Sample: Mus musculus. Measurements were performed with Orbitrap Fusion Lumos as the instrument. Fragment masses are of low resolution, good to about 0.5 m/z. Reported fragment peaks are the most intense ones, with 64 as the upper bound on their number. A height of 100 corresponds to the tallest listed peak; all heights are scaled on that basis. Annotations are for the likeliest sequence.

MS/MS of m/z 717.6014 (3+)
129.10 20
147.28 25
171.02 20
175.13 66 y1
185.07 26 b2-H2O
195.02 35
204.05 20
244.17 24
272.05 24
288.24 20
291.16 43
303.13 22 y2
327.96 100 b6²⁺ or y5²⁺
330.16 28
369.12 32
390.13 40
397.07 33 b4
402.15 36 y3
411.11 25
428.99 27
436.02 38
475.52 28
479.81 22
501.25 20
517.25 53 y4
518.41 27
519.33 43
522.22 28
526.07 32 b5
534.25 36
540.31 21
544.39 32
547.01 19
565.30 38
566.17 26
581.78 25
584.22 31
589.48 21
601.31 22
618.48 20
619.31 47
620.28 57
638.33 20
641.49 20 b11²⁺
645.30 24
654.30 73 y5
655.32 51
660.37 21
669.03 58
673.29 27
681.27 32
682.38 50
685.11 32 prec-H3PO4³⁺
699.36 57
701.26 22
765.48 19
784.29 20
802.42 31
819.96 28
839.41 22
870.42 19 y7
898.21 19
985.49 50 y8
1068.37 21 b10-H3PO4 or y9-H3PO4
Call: DSGHEESDQT(+79.97)DSEHDVQR
Est. probability: 0.60
Other contenders: DSGHEES(+79.97)DQTDSEHDVQR, 0.30; DSGHEESDQTDS(+79.97)EHDVQR, 0.05
Protein match: Protocadherin-19 (Pcdh19, Q80TF3)
Location: 906-923
Taxon: Mus musculus
Neutral mass: 2149.782 Da